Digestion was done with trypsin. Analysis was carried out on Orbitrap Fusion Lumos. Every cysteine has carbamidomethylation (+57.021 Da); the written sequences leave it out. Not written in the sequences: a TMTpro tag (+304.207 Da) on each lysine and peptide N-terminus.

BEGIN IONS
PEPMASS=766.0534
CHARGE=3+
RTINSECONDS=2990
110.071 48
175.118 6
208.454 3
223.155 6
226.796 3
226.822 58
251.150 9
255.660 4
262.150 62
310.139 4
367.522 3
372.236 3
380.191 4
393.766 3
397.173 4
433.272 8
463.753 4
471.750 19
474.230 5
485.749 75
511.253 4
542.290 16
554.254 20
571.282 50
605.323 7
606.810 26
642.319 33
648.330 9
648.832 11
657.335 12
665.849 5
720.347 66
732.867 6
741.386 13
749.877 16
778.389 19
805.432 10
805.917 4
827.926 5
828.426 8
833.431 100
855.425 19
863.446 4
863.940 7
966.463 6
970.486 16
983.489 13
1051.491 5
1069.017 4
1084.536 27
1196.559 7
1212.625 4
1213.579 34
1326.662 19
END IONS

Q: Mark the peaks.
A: 175.118 y1, 262.150 y2, 474.230 y4, 571.282 y5, 642.319 y6, 741.386 y7, 855.425 y8, 983.489 y9, 1084.536 y10, 1213.579 y11, 1326.662 y12, 433.272 b1, 605.323 b3, 720.347 b4, 833.431 b5, 970.486 b6, 485.749 b6++, 542.290 b7++, 1212.625 b8, 606.810 b8++, 657.335 b9++, 778.389 b11++, 827.926 b12++, 863.446 b13++, 554.254 y5-NH3, 966.463 y9-NH3, 1196.559 y11-NH3, 648.330 b9-H2O++, 805.432 a5, 223.155 LH-CO internal, 251.150 LH internal, 310.139 PPD internal, 380.191 HIE internal, 397.173 PPDS internal, 110.071 immonium H, 648.832 b9-H2O++ 13C, 828.426 b12++ 13C, 863.940 b13++ 13C

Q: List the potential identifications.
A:
* QGDDLHIETQNVAPPDSR (0.99)

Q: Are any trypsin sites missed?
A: No missed cleavages.

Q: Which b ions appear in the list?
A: b1, b3, b4, b5, b6, b7, b8, b9, b11, b12 and b13.